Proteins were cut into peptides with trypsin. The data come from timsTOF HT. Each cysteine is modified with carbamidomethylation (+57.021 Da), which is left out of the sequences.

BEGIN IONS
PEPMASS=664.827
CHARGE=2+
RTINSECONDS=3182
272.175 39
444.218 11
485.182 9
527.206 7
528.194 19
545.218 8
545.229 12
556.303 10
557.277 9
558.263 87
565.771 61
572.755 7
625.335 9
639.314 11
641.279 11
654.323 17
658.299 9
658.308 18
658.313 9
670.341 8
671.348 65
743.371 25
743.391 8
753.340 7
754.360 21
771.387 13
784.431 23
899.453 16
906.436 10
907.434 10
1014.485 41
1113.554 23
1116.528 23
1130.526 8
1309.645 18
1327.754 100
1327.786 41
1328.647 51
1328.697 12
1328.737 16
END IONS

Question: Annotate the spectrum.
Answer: 272.175: y2+, 558.263: y5+, 671.348: y6+, 784.431: y7+, 899.453: y8+, 1014.485: y9+, 1113.554: y10+, 557.277: y10++, 545.218: b5+, 658.308: b6+, 771.387: b7+, 654.323: y6-NH3+, 527.206: b5-H2O+, 528.194: b5-NH3+, 641.279: b6-NH3+, 754.360: b7-NH3+, 743.391: a7+, 1328.647: prec+

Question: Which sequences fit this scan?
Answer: TNVDDLIGNDPR
Certainty: firm, 99%
Not ruled out: -

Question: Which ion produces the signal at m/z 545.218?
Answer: Ion: b5+. m/z: 545.218. Corresponds to the first 5 residues (TNVDD), charge 1+.